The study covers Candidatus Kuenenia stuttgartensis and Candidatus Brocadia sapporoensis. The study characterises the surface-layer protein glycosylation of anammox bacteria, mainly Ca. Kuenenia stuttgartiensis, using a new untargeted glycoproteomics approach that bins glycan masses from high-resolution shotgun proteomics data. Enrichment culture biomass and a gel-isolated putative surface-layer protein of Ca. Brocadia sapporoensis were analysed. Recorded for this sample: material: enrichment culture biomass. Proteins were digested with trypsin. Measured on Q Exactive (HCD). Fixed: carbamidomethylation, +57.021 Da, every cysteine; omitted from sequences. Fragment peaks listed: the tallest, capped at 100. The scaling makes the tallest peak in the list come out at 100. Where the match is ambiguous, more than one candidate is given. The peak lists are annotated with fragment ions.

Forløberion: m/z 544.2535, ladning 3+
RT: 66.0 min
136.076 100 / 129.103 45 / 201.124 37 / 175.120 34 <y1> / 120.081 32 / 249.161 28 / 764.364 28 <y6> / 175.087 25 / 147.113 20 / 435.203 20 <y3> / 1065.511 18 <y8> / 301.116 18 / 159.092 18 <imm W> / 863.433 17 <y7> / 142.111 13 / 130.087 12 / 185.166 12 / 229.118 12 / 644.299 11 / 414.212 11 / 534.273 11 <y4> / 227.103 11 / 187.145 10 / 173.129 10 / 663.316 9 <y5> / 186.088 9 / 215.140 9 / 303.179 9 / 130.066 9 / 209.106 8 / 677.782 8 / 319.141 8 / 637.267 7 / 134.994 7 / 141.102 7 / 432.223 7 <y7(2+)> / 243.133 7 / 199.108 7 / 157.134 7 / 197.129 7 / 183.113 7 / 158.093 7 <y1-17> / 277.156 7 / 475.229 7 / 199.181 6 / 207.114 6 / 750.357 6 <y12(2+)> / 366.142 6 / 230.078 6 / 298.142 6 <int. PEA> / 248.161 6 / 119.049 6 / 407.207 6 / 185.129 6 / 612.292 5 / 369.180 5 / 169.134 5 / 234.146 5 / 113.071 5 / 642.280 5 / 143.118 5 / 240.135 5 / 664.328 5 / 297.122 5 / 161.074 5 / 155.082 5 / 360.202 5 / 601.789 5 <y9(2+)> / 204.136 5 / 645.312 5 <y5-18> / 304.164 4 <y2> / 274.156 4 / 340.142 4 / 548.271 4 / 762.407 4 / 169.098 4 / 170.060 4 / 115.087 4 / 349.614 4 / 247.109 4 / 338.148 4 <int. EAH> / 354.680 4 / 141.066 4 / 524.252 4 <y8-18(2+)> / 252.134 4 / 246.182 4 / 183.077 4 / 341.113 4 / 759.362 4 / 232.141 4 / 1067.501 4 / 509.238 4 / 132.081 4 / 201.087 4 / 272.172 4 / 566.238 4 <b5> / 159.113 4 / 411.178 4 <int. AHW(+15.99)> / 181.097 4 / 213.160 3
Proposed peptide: MPEAHW(+15.99)VTEVMER, probability 98%
Chemical formula: C70H107N19O22S2
Calculated monoisotopic mass: 1629.7279 Da
Bond coverage: 10 of 12
Protein match: Nitrite oxidoreductase subunit A (narG, Q1PZD8)
Position in protein: 314-326
Observed mass: 1629.739 Da